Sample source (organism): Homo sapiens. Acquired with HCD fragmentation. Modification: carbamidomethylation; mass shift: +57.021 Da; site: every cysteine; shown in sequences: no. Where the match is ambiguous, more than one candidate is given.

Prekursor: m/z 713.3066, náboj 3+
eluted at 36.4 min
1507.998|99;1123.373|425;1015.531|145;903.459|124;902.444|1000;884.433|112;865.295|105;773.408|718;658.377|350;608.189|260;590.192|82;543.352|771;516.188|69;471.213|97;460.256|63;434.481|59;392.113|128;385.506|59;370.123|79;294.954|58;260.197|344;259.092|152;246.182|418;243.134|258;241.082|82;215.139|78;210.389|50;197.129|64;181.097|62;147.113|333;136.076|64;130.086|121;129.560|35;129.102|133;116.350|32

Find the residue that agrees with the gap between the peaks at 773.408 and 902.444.
The observed gap, 129.036, agrees with the residue mass of glutamate (E), 129.043.

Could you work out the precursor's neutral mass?
2136.898 Da, from (m/z − 1.00728) × 3.

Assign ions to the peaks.
mz,ion
129.102,y1-H2O
130.086,y1-NH3
147.113,y1
215.139,y4-NH3++
241.082,internal EE-H2O
243.134,internal EL
246.182,y2
259.092,internal EE
392.113,b3
543.352,y5
608.189,b5
658.377,y6
773.408,y7
865.295,b7
884.433,y8-H2O
902.444,y8
1015.531,y9
1123.373,b9

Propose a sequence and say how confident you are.
1. DEM[Oxidation]SEQEEELEDDPTVVK [0.99]

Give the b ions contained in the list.
b3, b5, b7 and b9.

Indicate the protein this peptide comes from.
Mitochondrial transcription rescue factor 1 (MTRES1, Q9P0P8), residues 113 to 130.